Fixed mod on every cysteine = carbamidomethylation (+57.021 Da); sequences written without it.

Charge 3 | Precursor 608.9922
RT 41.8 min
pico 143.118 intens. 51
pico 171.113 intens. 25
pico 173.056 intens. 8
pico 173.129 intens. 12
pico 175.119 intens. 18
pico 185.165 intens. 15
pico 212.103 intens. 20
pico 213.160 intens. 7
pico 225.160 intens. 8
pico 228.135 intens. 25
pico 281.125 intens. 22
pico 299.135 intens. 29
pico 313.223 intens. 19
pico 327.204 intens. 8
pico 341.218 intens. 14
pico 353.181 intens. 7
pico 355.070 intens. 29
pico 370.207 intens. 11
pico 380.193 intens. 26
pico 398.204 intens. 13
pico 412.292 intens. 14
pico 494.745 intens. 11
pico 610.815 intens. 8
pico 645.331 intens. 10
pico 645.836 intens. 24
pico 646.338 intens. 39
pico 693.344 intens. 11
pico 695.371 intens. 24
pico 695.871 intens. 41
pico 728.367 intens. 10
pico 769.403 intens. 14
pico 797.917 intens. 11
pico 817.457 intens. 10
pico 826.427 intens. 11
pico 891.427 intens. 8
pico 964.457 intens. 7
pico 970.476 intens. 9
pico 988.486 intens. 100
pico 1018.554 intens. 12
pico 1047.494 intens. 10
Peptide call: GLGLVPNSVPYANATSHK
Certainty: 90%
Close rivals: none close
Modified residues: none
Molecular formula: C81H129N23O25
Calculated mass: 1823.9530 Da
Mass error: +1.0 ppm
Backbone bonds with an ion: 7 of 17
Protein's organism: Frankia alni
Annotation:
| m/z | ion |
|---|---|
| 728.37 | y7+ |
| 891.43 | y8+ |
| 988.49 | y9+ |
| 494.75 | y9++ |
| 693.34 | y13++ |
| 171.11 | b2+ |
| 228.14 | b3+ |
| 341.22 | b4+ |
| 970.48 | y9-H2O+ |
| 143.12 | a2+ |
| 313.22 | a4+ |
| 281.13 | int. PNS-H2O |
| 299.14 | int. PNS |
| 398.20 | int. VPNS |

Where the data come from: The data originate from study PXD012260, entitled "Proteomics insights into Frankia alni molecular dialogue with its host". In terms of species, the sample is from Frankia alni ACN14a. Sample details: strain: ACN14a. Proteolysis: trypsin. Acquisition instrument: Q Exactive.